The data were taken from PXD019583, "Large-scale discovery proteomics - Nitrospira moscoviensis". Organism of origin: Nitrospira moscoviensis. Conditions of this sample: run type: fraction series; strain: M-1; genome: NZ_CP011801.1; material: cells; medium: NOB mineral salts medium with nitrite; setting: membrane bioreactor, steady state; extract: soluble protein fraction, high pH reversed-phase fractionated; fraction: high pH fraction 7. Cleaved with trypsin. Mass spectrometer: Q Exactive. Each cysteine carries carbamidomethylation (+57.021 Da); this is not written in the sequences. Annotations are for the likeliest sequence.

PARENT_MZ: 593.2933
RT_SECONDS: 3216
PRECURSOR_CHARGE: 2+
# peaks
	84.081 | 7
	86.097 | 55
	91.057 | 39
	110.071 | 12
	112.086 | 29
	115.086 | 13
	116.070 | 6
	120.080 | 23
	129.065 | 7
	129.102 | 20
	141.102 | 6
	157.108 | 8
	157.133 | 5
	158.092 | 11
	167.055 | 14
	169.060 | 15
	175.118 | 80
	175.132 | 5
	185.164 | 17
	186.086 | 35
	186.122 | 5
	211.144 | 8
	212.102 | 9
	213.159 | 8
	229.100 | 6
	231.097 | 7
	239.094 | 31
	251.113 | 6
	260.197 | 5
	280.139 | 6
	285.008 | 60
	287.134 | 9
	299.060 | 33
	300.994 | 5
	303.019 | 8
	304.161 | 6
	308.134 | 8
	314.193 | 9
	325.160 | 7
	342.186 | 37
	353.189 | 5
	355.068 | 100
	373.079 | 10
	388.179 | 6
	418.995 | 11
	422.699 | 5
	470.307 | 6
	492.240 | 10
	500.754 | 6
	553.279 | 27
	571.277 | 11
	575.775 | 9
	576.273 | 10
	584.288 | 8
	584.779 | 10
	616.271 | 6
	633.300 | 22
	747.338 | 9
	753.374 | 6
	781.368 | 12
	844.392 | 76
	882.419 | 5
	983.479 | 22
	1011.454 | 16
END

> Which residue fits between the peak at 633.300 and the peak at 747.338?
The step is 114.038; asparagine (N) has residue mass 114.043 and matches it.

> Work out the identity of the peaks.
112.086 imm. R-NH3
157.108 y1-H2O
158.092 a2
169.060 b2-NH3
175.118 y1
186.086 b2
212.102 int. PN
229.100 int. PM
231.097 int. TE
287.134 y2-NH3
304.161 y2
314.193 a3
325.160 b3-NH3
342.186 b3
388.179 y3-NH3
422.699 y7(2+)
492.240 y8-NH3(2+)
500.754 y8(2+)
553.279 b5
584.288 parent-H2O(2+)
584.779 parent-NH3(2+)
616.271 y5-NH3
633.300 y5
747.338 y6
753.374 a7
781.368 b7
844.392 y7
882.419 b8
1011.454 b9

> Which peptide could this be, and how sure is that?
GQRPNPMTER, 99%

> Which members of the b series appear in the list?
b2, b3, b5, b7, b8 and b9.

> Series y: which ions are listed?
y1, y2, y5, y6, y7 and y8.

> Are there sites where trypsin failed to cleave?
Zero missed sites.